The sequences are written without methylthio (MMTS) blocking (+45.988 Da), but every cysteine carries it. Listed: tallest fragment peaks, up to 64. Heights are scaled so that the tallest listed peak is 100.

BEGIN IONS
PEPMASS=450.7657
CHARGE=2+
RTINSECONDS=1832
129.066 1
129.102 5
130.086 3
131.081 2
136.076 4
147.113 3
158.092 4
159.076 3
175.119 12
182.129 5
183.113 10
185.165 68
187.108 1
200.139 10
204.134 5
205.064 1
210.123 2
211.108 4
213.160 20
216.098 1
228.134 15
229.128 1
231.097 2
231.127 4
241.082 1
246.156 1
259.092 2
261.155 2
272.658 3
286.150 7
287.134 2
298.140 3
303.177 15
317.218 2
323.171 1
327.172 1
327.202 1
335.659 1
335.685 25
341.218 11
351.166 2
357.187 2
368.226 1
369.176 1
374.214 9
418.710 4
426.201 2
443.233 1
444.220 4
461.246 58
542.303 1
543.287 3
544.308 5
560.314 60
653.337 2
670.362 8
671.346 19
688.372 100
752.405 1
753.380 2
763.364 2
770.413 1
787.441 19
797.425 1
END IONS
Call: IVQVSAGAR (very strong, 99%)
Modifications: none
Precursor mass error: -2.2 ppm
Matched intensity: 85%
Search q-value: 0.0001
Order not shown by the fragments: none
Peak labels: AG internal at 129.066, SA-CO internal at 131.081, y1-NH3 at 158.092, SA internal at 159.076, y1 at 175.119, a2 at 185.165, VS internal at 187.108, VQ-CO internal at 200.139, b2 at 213.160, SAG internal at 216.098, VQ internal at 228.134, y2-NH3 at 229.128, y5^2+ at 231.127, y2 at 246.156, y3-NH3 at 286.150, SAGA internal at 287.134, y3 at 303.177, VQV internal at 327.202, y7-H2O^2+ at 335.685, b3 at 341.218, y4-NH3 at 357.187, y4 at 374.214, y5-H2O at 443.233, y5-NH3 at 444.220, y5 at 461.246, y6-H2O at 542.303, y6-NH3 at 543.287, y6 at 560.314, y7-H2O at 670.362, y7-NH3 at 671.346, y7 at 688.372, y8-NH3 at 770.413, y8 at 787.441

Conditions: The sample analysed here came from Marchantia polymorpha. The peptides come from proteins digested with trypsin. Which instrument and fragmentation? Orbitrap Exploris 480 and HCD.